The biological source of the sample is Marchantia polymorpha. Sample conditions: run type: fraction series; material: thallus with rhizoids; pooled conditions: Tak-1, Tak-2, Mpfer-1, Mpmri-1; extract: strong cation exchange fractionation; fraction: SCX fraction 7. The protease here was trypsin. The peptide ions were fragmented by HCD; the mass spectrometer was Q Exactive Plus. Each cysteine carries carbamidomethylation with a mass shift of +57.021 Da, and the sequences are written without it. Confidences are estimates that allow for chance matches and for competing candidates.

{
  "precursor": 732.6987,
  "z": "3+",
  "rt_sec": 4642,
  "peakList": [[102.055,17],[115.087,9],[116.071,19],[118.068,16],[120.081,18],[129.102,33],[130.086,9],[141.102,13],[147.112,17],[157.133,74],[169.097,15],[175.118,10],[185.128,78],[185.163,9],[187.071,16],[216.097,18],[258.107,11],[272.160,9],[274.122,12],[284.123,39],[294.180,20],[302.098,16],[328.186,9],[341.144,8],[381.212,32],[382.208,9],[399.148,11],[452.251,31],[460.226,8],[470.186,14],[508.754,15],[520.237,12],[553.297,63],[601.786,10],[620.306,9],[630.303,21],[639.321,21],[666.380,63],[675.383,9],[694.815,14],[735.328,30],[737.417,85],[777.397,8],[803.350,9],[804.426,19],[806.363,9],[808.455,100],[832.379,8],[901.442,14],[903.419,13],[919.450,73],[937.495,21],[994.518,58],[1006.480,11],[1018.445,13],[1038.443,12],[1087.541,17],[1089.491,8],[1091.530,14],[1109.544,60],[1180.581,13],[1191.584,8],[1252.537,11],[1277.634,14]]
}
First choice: LASQKFEDPADGEAALTASFK
Estimated confidence: 99%
Could also be: nothing close
Formula: C97H150N24O34 | Calculated mass: 2195.0746 Da | Precursor mass error: -0.2 ppm | Intensity explained: 85% | Bond coverage: 17 of 20 | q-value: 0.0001 | Residues the ladder does not order: L1-A2, Q4-F6
Fragment ions:
y1: 147.112
y2: 294.180
y3: 381.212
y4: 452.251
y5: 553.297
y6: 666.380
y7: 737.417
y8: 808.455
y9: 937.495
y10: 994.518
y11: 1109.544
y12: 1180.581
y13: 1277.634
y13++: 639.321
y19++: 1006.480
b2: 185.128
b3: 272.160
b6: 675.383
b7: 804.426
b8: 919.450
b8++: 460.226
b9++: 508.754
b10: 1087.541
b11++: 601.786
b12++: 630.303
b13++: 694.815
y1-H2O: 129.102
y1-NH3: 130.086
y11-H2O: 1091.530
b4-H2O: 382.208
b8-H2O: 901.442
a2: 157.133
int. PA-CO: 141.102
int. PA: 169.097
int. AD: 187.071
int. SQ: 216.097
int. GEA: 258.107
int. DPA: 284.123
int. DGE: 302.098
int. PADG: 341.144
int. DPAD: 399.148
int. PADGE: 470.186
int. KFED: 520.237
imm E: 102.055
imm F: 120.081